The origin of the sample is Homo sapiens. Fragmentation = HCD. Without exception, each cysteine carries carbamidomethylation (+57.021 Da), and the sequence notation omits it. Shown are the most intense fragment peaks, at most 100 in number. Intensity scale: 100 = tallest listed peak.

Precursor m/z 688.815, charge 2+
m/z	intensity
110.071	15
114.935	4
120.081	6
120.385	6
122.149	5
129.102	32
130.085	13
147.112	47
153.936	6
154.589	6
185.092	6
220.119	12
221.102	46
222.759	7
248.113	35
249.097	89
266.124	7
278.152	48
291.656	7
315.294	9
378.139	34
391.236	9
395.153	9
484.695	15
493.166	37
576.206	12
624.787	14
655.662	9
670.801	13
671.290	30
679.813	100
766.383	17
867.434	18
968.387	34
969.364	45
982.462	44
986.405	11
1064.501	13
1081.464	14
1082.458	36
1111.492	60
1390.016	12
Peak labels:
110.071	imm. H
120.081	imm. F
129.102	y1-H2O
130.085	y1-NH3
147.112	y1
248.113	b2-H2O
249.097	b2-NH3
266.124	b2
278.152	y2
378.139	b3-NH3
391.236	y3
484.695	b8-H2O 2+
493.166	b4-NH3
624.787	y10 2+
679.813	precursor-H2O 2+
766.383	y6
867.434	y7
968.387	b8-H2O
969.364	b8-NH3
982.462	y8
986.405	b8
1081.464	b9-H2O
1082.458	b9-NH3
1111.492	y9
Candidate: QHEDTFNNLMK [high]
Modified residues: none
Elemental formula: C58H89N17O20S
Calculated mass: 1375.6190 Da
Share of listed intensity explained: 79%
Source protein: Acetyl-coenzyme A thioesterase (ACOT12, Q8WYK0)
Location: 149-159
Measured neutral mass: 1375.615 Da